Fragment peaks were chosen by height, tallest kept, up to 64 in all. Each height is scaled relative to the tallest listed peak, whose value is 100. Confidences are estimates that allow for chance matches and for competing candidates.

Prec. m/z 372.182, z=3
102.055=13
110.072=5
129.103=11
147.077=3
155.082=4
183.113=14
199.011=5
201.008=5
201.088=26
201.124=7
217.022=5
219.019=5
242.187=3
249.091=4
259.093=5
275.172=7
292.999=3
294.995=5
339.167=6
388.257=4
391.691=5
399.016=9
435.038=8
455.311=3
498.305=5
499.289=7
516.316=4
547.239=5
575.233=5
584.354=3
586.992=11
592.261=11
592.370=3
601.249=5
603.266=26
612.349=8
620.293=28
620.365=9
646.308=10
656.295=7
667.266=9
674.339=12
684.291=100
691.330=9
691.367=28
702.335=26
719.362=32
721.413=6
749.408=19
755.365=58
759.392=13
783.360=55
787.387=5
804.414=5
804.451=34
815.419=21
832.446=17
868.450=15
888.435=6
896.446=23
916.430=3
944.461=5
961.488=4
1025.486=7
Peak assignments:
* 684.291 = b5
* 783.360 = b6 +V
* 896.446 = b7 +L
* 1025.486 = b8 +E
* 201.088 = y2-18
* 620.293 = b5-64
* 667.266 = b5-17
* 719.362 = b6-64
* 832.446 = b7-64
* 961.488 = b8-64
* 249.091 = a2
* 656.295 = a5
* 755.365 = a6
* 868.450 = a7
* 498.305 = int. RVLE
* 102.055 = imm. E
* 110.072 = imm. H
Likeliest peptide: M(+15.99)EHNRVLEA 75%; else something unlisted 25%

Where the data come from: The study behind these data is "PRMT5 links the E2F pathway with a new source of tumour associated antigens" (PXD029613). The sample material stems from Homo sapiens. Recorded for this sample: strain: HCT116; material: colon cancer cells. The experiment did not involve protease digestion of the sample. These spectra were measured on Orbitrap Fusion Lumos.